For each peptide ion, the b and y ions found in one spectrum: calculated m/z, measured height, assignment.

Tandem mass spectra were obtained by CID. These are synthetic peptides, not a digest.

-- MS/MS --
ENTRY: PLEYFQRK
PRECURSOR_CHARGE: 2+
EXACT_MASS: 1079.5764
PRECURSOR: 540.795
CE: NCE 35
peak_mz,Rel. Int.,Annotation
211.144,290,b2
303.214,90,y2
340.187,290,b3
371.206,30,y5++
431.272,150,y3
435.727,330,y6++
467.743,170,b7++
492.269,500,y7++
503.250,140,b4
578.341,370,y4
650.318,40,b5
741.404,749,y5
778.377,30,b6
870.447,999,y6
934.478,100,b7
983.531,130,y7

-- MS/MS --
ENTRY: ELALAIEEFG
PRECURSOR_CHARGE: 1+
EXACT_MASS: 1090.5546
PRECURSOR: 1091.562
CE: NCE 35
peak_mz,Rel. Int.,Annotation
427.255,10,b4
498.292,40,b5
594.277,20,y5
611.376,110,b6
665.314,20,y6
740.419,110,b7
778.398,30,y7
849.435,30,y8
869.461,380,b8
1016.530,999,b9

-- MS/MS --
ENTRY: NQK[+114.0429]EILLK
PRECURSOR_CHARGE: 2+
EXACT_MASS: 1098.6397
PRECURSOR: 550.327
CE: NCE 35
peak_mz,Rel. Int.,Annotation
243.109,440,b2
243.686,110,y4++
260.197,360,y2
364.190,90,b5++
373.281,250,y3
420.732,50,b6++
429.276,80,y6++
477.274,60,b7++
485.247,709,b3
486.365,410,y4
493.306,999,y7++
614.289,100,b4
615.408,310,y5
727.373,150,b5
840.457,310,b6
857.545,450,y6
953.541,569,b7
985.604,50,y7

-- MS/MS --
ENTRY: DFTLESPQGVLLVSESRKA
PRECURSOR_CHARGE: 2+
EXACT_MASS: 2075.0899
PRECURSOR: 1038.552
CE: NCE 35
peak_mz,Rel. Int.,Annotation
364.150,54,b3
374.251,33,y3
461.283,185,y4
477.234,43,b4
579.846,33,y11++
590.326,76,y5
606.277,109,b5
643.875,33,y12++
677.358,739,y6
692.401,185,y13++
693.309,109,b6
735.917,326,y14++
776.426,391,y7
790.362,54,b7
800.439,163,y15++
856.981,119,y16++
889.510,434,y8
907.505,261,y17++
918.420,109,b8
929.981,109,b17++
975.442,98,b9
981.039,966,y18++
994.028,999,b18++
1002.594,934,y9
1074.510,109,b10
1101.663,130,y10
1158.684,304,y11
1187.594,109,b11
1286.743,87,y12
1300.678,109,b12
1383.795,879,y13
1399.747,152,b13
1470.828,489,y14
1599.870,152,y15
1615.821,22,b15
1702.853,11,b16
1712.954,33,y16
1858.954,43,b17

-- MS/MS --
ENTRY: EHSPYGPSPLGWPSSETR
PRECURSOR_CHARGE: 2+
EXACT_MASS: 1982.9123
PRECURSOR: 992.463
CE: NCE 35
peak_mz,Rel. Int.,Annotation
354.141,71,b3
405.209,24,y3
492.241,24,y4
565.285,12,y10++
579.273,24,y5
608.801,12,y11++
614.257,35,b5
654.804,24,b12++
657.328,59,y12++
671.278,47,b6
676.326,999,y6
685.839,59,y13++
746.846,12,b14++
767.370,47,y14++
768.331,24,b7
790.362,24,b15++
815.897,787,y15++
855.363,71,b8
859.413,764,y16++
862.405,118,y7
919.427,411,y8
927.942,141,y17++
952.416,24,b9
1032.511,12,y9
1065.500,141,b10
1122.521,47,b11
1129.564,341,y10
1216.596,35,y11
1308.601,411,b12
1313.648,353,y12
1370.670,376,y13
1405.654,24,b13
1533.733,35,y14
1579.718,24,b15
1630.786,552,y15
1708.760,59,b16
1717.818,141,y16
1809.808,24,b17

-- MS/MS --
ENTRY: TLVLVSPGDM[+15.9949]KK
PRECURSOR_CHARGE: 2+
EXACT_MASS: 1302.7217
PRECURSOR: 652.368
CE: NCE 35
peak_mz,Rel. Int.,Annotation
215.139,140,b2
314.207,260,b3
346.176,10,y6++
389.692,30,y7++
422.243,80,y3
427.292,240,b4
439.226,30,y8++
495.768,250,y9++
526.360,170,b5
537.270,20,y4
545.302,639,y10++
594.292,40,y5
601.844,30,y11++
613.392,100,b6
691.344,490,y6
778.376,999,y7
877.445,549,y8
882.493,30,b9
990.529,330,y9
1029.529,10,b10
1089.597,120,y10
1157.623,20,b11

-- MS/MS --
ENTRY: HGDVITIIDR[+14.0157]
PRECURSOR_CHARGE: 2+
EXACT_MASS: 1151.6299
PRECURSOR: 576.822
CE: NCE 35
peak_mz,Rel. Int.,Annotation
189.135,190,y1
195.088,260,b2
304.162,40,y2
310.115,350,b3
316.192,10,y5++
409.183,579,b4
417.246,190,y3
425.245,10,b8++
482.759,10,b9++
522.267,490,b5
530.330,180,y4
623.315,70,b6
631.377,759,y5
736.399,100,b7
744.461,999,y6
843.530,569,y7
849.483,80,b8
958.557,699,y8
964.510,290,b9
1015.578,899,y9